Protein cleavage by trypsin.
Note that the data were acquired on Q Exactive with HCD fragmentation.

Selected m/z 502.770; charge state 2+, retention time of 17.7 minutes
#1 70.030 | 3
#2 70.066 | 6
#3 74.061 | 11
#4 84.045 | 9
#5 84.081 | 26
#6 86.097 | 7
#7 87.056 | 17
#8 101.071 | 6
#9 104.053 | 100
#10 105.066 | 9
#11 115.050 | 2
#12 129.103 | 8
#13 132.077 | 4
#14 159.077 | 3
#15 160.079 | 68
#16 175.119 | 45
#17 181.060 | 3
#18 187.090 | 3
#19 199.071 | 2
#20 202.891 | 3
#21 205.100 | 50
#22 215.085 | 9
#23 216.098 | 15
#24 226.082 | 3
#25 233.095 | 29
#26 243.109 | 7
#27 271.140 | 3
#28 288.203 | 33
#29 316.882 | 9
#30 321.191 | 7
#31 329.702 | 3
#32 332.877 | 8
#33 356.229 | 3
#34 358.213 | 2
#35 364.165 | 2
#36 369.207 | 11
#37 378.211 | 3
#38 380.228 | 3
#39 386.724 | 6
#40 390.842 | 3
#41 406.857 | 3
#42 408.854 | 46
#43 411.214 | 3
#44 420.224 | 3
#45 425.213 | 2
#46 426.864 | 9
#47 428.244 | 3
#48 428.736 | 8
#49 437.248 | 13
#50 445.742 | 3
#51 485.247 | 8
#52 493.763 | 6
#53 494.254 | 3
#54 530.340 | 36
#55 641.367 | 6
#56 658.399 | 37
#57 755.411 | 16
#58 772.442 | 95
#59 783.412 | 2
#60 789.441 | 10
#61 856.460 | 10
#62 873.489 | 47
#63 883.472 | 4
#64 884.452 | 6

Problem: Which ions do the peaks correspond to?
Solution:
Imm-M: 104.053
y_5: 772.442
a_2: 205.100
y_6: 873.489
y_1: 175.119
y_4: 658.399
y_3: 530.340
y_2: 288.203
b_2: 233.095
Imm-N: 87.056
y_5-NH3: 755.411
TN internal: 216.098
y_6^2+: 437.248
Imm-T: 74.061
y_6-NH3: 856.460
Imm-Q-NH3: 84.045
b_2-H2O: 215.085
NQK(+114.04) internal: 485.247
y_6-NH3^2+: 428.736
Imm-L/I: 86.097
NQ internal: 243.109
y_4-NH3^2+: 321.191
y_5^2+: 386.724
y_4-NH3: 641.367
prec-H2O^2+: 493.763
Imm-Q: 101.071
y_6-H2O^2+: 428.244
prec-NH3^2+: 494.254
y_4^2+: 329.702
y_5-NH3^2+: 378.211
K(+114.04)I internal: 356.229

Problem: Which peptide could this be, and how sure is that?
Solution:
1. MTNQK(+114.04)IR | secure

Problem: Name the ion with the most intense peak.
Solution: m/z 104.053 is labelled Imm-M, which refers to the immonium ion of methionine.